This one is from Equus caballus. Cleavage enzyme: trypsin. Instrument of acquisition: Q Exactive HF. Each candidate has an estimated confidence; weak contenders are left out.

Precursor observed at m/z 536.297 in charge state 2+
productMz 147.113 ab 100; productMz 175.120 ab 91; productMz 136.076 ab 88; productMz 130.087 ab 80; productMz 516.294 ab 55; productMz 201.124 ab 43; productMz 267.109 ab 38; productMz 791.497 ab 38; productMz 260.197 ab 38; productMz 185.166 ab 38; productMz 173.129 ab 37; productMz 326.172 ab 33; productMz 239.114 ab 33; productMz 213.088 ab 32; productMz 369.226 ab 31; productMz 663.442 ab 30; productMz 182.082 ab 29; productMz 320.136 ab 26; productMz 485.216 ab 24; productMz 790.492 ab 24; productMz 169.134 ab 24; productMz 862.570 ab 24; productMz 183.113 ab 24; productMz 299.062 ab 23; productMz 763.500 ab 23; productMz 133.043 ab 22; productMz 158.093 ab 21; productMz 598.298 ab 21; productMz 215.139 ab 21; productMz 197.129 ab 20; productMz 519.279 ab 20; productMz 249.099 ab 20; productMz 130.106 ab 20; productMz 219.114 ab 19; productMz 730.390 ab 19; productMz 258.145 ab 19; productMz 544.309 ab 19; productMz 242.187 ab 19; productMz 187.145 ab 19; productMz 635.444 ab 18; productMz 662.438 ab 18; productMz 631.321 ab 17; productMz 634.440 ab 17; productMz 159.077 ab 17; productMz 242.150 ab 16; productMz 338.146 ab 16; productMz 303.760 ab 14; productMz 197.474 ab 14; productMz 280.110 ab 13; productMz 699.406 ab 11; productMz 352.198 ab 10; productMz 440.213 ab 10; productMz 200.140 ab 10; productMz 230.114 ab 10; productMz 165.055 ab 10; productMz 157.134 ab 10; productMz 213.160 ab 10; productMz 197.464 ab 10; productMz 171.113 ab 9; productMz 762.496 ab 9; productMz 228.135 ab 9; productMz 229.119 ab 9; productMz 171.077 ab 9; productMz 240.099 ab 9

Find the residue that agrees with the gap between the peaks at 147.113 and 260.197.
The gap amounts to 113.084; the matching residue is leucine or isoleucine (L/I) at residue mass 113.084.

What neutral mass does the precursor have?
1070.579 Da. Working: subtract the proton mass 1.00728 from the m/z, then multiply by 2.

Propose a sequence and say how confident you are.
HEAFLVDLK
Est. probability: 0.99

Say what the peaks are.
y_1-NH3 130.087; y_1 147.113; a_2 239.114; y_2-H2O 242.187; b_2-H2O 249.099; y_2 260.197; b_2 267.109; b_3-H2O 320.136; b_3 338.146; b_4 485.216; b_5 598.298